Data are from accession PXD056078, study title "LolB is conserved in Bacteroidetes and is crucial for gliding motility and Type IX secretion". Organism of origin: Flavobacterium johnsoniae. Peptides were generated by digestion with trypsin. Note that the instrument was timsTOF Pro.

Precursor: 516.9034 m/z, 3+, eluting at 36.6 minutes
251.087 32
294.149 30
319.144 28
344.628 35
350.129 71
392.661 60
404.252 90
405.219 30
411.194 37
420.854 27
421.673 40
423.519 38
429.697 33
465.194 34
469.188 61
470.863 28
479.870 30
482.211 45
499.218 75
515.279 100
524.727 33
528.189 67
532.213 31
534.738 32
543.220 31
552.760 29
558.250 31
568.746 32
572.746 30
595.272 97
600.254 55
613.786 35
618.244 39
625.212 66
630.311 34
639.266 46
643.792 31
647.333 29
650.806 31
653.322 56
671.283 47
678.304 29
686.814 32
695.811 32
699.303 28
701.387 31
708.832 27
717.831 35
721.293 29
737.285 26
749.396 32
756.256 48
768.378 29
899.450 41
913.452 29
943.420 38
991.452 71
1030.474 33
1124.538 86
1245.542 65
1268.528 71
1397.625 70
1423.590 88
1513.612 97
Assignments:
404.252  y4
671.283  y6 +NE[Cation:Al]
595.272  y11²⁺
717.831  y14²⁺ +GTS
618.244  b7
913.452  y8-H2O
708.832  y14-H2O²⁺
Best candidate: NGTSSGNFLNELSGK, carrying an aluminium ion in place of three protons (+23.958 Da) at an undetermined site
Assignment confidence: possible, 40%
Not ruled out: none found
Precursor neutral mass: 1547.688 Da